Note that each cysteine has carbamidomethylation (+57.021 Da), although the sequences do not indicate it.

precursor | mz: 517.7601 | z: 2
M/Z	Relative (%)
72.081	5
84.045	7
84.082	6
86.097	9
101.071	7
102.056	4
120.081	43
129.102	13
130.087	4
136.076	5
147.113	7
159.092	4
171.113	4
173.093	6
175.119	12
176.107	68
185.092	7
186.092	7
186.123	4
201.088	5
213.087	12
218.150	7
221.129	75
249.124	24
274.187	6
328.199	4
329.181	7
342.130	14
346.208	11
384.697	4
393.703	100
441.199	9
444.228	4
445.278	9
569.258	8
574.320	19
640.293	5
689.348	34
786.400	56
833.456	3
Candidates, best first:
  FTPDEVQAK, 99%
Modified residues: none; Monoisotopic mass: 1033.5080 Da; Precursor mass error: -2.3 ppm; Explained intensity: 79%; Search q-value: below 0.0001; Protein's organism: Frankia alni; Order not fixed by the main ion series: none
Peak assignments:
  393.703 y7++
  221.129 a2
  786.400 y7
  120.081 immonium F
  689.348 y6
  249.124 b2
  574.320 y5
  342.130 internal-PDE
  129.102 y1-H2O
  213.087 internal-PD
  346.208 y3
  445.278 y4
  441.199 internal-PDEV
  569.258 internal-PDEVQ
  147.113 y1
  185.092 internal-PD-CO
  101.071 immonium Q
  84.045 immonium E-H2O
  218.150 y2
  329.181 y3-NH3
  84.082 immonium K-NH3
  640.293 internal-PDEVQA
  72.081 immonium V
  328.199 y3-H2O
  102.056 immonium E
  130.087 y1-NH3
  384.697 y7-H2O++
  444.228 y8++

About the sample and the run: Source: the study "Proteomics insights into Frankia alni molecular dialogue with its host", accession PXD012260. Material from Frankia alni ACN14a was analysed. The sample: strain: ACN14a. The enzyme used for digestion was trypsin. The mass spectrometer was Q Exactive.